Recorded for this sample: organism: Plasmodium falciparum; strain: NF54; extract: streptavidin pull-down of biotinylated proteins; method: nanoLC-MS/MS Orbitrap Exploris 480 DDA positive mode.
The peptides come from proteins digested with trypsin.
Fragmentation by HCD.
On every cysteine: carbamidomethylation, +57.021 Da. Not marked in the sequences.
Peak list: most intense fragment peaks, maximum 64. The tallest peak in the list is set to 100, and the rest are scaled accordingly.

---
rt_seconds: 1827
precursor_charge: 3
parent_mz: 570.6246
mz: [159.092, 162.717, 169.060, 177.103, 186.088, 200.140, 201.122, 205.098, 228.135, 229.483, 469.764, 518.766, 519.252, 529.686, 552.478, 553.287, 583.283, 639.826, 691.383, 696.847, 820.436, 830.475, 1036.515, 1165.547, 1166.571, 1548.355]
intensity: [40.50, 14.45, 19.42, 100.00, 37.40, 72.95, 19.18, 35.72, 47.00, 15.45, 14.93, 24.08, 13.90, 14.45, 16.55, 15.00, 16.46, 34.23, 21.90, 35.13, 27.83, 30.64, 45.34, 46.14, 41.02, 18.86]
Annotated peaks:
820.44  y7
1036.52  y9
518.77  y9^2+
1165.55  y10
583.28  y10^2+
639.83  y11^2+
696.85  y12^2+
205.10  b2
177.10  a2
200.14  IN-CO internal
228.14  IN internal
Top candidate: GFINIETDESGLMRK
Certainty: 99%
Mods: none; Explained intensity: 59%; Cleavages seen: 6 of 14; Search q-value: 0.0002; Residues the ladder does not order: G1-F2, T7-D8, E9-K15